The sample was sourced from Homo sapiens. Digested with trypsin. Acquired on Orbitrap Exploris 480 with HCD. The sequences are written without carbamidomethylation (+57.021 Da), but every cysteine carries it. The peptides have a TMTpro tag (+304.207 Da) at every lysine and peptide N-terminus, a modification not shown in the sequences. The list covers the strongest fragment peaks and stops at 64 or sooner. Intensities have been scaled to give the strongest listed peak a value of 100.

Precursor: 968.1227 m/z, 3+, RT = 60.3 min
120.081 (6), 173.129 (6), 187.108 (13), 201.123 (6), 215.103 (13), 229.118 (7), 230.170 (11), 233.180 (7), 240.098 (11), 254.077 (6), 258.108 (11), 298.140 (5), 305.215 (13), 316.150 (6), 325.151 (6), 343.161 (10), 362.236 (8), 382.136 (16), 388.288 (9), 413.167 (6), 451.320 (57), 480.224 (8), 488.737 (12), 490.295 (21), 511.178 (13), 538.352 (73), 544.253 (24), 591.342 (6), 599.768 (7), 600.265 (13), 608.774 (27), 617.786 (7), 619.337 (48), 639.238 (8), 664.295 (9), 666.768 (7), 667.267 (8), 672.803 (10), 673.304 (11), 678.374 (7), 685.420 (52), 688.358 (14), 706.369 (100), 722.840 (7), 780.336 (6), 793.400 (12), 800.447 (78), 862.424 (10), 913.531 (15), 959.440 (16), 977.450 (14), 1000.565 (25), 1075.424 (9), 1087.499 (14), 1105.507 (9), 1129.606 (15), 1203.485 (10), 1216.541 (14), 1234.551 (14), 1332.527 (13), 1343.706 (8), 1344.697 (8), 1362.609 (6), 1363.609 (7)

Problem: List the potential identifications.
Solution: GQESSS[Phospho]DQEQVDVESIDFSK
Posterior probability: 0.90
Other possibilities: GQESS[Phospho]SDQEQVDVESIDFSK 0.05

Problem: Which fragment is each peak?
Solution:
  451.320 y1
  538.352 y2
  685.420 y3
  800.447 y4
  913.531 y5
  1000.565 y6
  1129.606 y7
  1343.706 y9
  362.236 b1
  490.295 b2
  619.337 b3
  706.369 b4
  793.400 b5
  1075.424 b7
  1203.485 b8
  1332.527 b9
  688.358 b4-H2O
  862.424 b6-H3PO4
  977.450 b7-H3PO4
  1105.507 b8-H3PO4
  1234.551 b9-H3PO4
  1362.609 b10-H3PO4
  591.342 a3
  678.374 a4
  173.129 int(SI-CO)
  187.108 int(VD-CO)
  201.123 int(SI)
  215.103 int(VD)
  229.118 int(VE)
  240.098 int(QE-H2O)
  258.108 int(QE)
  298.140 int(VES-H2O)
  316.150 int(VES)
  343.161 int(QVD)
  120.081 imm F
  305.215 tag ion
  1363.609 b10-H3PO4 iso1

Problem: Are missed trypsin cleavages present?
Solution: None present.